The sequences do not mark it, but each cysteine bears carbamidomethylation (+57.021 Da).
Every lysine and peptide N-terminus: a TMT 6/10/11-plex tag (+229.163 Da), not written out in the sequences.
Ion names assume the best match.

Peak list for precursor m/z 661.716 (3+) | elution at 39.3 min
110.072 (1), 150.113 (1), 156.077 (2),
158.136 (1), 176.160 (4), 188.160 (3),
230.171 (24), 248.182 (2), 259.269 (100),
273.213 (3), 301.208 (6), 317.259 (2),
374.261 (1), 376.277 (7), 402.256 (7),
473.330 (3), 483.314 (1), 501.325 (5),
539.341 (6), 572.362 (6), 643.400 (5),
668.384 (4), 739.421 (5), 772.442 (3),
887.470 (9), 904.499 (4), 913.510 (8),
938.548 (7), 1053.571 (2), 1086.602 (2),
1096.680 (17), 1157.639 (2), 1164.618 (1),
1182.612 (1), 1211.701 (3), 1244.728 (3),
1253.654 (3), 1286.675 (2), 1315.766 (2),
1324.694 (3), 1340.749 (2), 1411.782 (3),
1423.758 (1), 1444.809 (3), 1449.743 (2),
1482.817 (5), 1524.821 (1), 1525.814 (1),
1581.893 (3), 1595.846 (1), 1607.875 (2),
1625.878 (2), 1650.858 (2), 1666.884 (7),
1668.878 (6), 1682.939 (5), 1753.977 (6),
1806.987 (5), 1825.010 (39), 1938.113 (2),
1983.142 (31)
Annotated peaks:
* 230.171 = whole tag
* 273.213 = a1
* 301.208 = b1
* 374.261 = a2
* 376.277 = y1
* 402.256 = b2
* 473.330 = a3
* 483.314 = b3-H2O
* 501.325 = b3
* 539.341 = y2
* 572.362 = b4
* 643.400 = b5
* 668.384 = y3
* 739.421 = y4
* 772.442 = b6
* 887.470 = b7
* 1096.680 = y5
* 1211.701 = y6
* 1244.728 = b8
* 1315.766 = b9
* 1340.749 = y7
* 1411.782 = y8
* 1444.809 = b10
* 1482.817 = y9
* 1581.893 = y10
* 1607.875 = b11
* 1682.939 = y11
* 1983.142 = precursor
Peptide: ATVAAEDKAEYK, 99%
Modifications: only the fixed ones; Chemical formula: C80[13C]12H150N17[15N]3O27; Calculated monoisotopic mass: 1982.1293 Da; Explained intensity: 44%; Bonds covered: 11 of 11; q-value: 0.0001; Protein: UvrABC system protein B (uvrB, P37954); Residues: 598-609; Organism: Bacillus subtilis; Observed mass: 1982.126 Da

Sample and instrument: Biological source: Bacillus subtilis PY79. Conditions of this sample: strain: PY79; material: mature spores; extract: high pH reversed-phase peptide fraction; fraction: 3. The digestion used trypsin. Instrument | Orbitrap Fusion.